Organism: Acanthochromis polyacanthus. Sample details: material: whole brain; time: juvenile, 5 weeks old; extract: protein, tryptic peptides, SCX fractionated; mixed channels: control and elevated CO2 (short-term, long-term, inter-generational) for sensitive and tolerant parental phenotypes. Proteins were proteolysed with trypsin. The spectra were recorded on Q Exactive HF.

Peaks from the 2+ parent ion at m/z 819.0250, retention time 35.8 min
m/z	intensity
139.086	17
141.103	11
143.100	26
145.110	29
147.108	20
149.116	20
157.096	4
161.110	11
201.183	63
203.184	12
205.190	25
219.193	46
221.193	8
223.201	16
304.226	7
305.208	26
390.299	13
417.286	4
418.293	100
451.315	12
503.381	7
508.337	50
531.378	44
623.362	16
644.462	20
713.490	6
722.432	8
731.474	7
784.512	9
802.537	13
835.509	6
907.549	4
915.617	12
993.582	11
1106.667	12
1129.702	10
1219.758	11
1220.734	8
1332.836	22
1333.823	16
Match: (itraq8)-LILSALVDGK(itraq8)
Confidence: 99%
Mods: an iTRAQ 8-plex tag on the N-terminus and an iTRAQ 8-plex tag on K10; Molecular formula: C61[13C]14H133N17[15N]2O20; Matched intensity: 51%; Source protein: Non-selective voltage-gated ion channel VDAC2 (A0A3Q1FK42); Taxon: Acanthochromis polyacanthus; Precursor neutral mass: 1636.035 Da
Peaks accounted for:
139.086	17	?
141.103	11	?
143.100	26	?
145.110	29	?
147.108	20	?
149.116	20	?
157.096	4	?
161.110	11	?
201.183	63	?
203.184	12	?
205.190	25	?
219.193	46	?
221.193	8	?
223.201	16	?
304.226	7	?
305.208	26	cleaved tag
390.299	13	a1
417.286	4	?
418.293	100	b1
451.315	12	y1
503.381	7	a2
508.337	50	y2
531.378	44	b2
623.362	16	y3
644.462	20	b3
713.490	6	b4-H2O
722.432	8	y4
731.474	7	?
784.512	9	b5-H2O
802.537	13	b5
835.509	6	y5
907.549	4	?
915.617	12	b6
993.582	11	y7
1106.667	12	y8
1129.702	10	b8
1219.758	11	y9
1220.734	8	?
1332.836	22	?
1333.823	16	?